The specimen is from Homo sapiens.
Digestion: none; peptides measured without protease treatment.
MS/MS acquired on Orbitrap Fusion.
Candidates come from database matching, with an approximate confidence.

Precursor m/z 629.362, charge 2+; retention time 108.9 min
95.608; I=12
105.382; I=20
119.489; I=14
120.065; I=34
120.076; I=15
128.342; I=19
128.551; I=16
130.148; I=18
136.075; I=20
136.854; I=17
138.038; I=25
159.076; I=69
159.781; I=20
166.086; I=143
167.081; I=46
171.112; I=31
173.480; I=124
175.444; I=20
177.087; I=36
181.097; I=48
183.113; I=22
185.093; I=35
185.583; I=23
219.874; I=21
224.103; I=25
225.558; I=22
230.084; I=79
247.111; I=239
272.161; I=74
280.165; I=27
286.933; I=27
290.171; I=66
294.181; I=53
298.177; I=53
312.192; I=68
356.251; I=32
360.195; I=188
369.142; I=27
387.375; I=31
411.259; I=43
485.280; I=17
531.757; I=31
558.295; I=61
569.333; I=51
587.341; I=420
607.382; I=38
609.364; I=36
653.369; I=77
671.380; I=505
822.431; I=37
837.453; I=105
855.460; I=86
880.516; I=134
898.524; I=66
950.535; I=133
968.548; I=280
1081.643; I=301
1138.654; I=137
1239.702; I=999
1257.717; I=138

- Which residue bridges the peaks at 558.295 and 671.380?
  Delta = 113.085; match: leucine or isoleucine (L/I) (residue mass 113.084).

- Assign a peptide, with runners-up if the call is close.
  VM(+15.99)IPTLPSILGT (prob. 99%)

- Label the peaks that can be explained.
  120.065 → y1
159.076 → y2-H2O
167.081 → internal PS-H2O
171.112 → internal LG
177.087 → y2
183.113 → b2-CH4SO
185.093 → internal PS
247.111 → b2
272.161 → y3-H2O
280.165 → internal LPS-H2O
290.171 → y3
294.181 → internal IPT-H2O
298.177 → internal LPS
312.192 → internal IPT
360.195 → b3
411.259 → internal LPSI
558.295 → b5
569.333 → y6-H2O
587.341 → y6
607.382 → b6-CH4SO
609.364 → internal PTLPSI
653.369 → b6-H2O
671.380 → b6
837.453 → b8-H2O
855.460 → b8
880.516 → y9-H2O
898.524 → y9
950.535 → b9-H2O
968.548 → b9
1138.654 → b11
1257.717 → precursor

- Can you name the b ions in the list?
  b2, b3, b5, b6, b8, b9 and b11.

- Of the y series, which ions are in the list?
  y1, y2, y3, y6 and y9.

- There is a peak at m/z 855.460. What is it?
  What appears at m/z 855.460 is b8, namely the first 8 residues (VMIPTLPS), charge 1+.

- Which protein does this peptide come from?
  Serine/threonine-protein kinase ATR (ATR, Q13535), residues 2265 to 2276.